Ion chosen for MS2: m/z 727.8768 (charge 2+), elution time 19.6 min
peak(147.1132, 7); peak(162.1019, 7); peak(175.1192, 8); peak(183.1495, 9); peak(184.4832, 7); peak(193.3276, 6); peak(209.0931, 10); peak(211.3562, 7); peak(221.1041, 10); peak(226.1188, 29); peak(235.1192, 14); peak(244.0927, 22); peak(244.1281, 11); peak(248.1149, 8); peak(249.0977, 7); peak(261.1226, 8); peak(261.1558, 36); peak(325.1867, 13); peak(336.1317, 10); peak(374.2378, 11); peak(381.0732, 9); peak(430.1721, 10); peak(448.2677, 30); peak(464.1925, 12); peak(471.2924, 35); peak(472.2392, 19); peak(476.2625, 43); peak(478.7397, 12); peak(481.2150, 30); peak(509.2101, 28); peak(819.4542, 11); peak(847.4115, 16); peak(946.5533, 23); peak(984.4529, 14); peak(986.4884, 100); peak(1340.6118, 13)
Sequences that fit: {"GADQHPGALHPLNK": "very strong"}
Mods: none
Formula: C63H99N21O19
Calculated mass: 1453.7426 Da
Precursor error: -2.4 ppm
Share of listed intensity explained: 49%
Bond coverage: 7 of 13
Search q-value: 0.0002
Species: Madurella mycetomatis
Residues whose order the peaks leave open: G1-D3, Q4-H5, P6-L9
Explained peaks: 147.11 is y1+ | 261.16 is y2+ | 374.24 is y3+ | 471.29 is y4+ | 946.55 is y9+ | 244.09 is b3+ | 509.21 is b5+ | 847.41 is b9+ | 984.45 is b10+ | 244.13 is y2-NH3+ | 481.22 is a5+ | 226.12 is internal-PGA | 325.19 is internal-PLN | 476.26 is internal-PGALH

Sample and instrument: Derived from Madurella mycetomatis. Conditions of this sample: strain: MM55; material: mycelia; treatment: iron limitation; time: 7 days; medium: iron-deplete yeast nitrogen base with glucose and glutamine, pH 6.5; extract: SDS lysate, FASP tryptic digest. Protease: trypsin. Peptides were fragmented with HCD and the spectra were recorded on Q Exactive.